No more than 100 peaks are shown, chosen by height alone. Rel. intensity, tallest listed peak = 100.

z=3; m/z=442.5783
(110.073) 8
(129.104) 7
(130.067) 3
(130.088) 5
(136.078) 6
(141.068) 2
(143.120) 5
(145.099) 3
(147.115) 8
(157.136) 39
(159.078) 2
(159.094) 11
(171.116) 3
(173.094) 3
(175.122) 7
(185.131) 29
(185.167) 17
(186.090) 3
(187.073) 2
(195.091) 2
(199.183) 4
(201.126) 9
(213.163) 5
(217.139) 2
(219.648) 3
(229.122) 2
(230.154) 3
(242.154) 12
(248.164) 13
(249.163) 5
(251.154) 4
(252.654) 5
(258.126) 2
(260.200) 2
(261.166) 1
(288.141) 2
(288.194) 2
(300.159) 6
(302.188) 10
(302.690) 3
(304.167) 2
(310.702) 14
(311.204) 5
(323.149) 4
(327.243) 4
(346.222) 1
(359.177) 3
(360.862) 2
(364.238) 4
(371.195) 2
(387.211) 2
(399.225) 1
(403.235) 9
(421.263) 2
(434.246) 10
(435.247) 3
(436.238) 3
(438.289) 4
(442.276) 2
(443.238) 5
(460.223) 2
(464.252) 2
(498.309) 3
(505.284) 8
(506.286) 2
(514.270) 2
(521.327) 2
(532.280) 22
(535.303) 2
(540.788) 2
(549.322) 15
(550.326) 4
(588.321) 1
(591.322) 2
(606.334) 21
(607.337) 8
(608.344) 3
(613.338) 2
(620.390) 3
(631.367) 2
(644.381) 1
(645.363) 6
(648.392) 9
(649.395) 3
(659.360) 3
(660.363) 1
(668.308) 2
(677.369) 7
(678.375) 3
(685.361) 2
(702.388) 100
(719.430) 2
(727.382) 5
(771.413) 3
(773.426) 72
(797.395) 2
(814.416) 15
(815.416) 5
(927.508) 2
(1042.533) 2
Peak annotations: a2 185.167, y7 814.416, y1 147.115, immonium H 110.073, y1-H2O 129.104, b2 213.163, y1-NH3 130.088, y7 M+1 815.416, y6 727.382, y4 498.309, y5 613.338, y9 1042.533, y8 927.508, y2 260.200, y8(2+) 464.252, y7-NH3 797.395, b4 399.225
First choice: VLADISNDTHLK
Estimated confidence: high
Formula: C57H96N16O20
Monoisotopic mass: 1324.6987 Da
Mass error: +10.8 ppm
Explained intensity: 13%
Source protein: DNA polymerase I (polA, A0AAW8R8W9)
Residues: 670-681
Organism: Carnobacterium divergens
Measured neutral mass: 1324.713 Da
Residues the ladder does not order: V1-L2, T9-H10
Another precursor seems to contribute: LLHGQVATAWTK, 3+, precursor 442.26. Ions: y2 248.164, b3 364.238, b4 421.263, y3 434.246, y4 505.284, b5 549.322, y5 606.334, b6 648.392, y6 677.369, b7 719.430

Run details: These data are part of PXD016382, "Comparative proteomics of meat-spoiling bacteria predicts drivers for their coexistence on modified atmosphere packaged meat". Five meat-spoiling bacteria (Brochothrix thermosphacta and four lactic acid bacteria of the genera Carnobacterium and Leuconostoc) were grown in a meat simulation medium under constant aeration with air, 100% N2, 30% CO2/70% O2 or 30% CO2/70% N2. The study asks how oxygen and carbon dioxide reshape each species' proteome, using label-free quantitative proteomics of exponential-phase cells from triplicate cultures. Experimental condition: material: bacterial cells; medium: meat simulation medium; time: exponential growth phase. Digest: trypsin. Acquisition details: instrument Q Exactive HF-X, fragmentation HCD.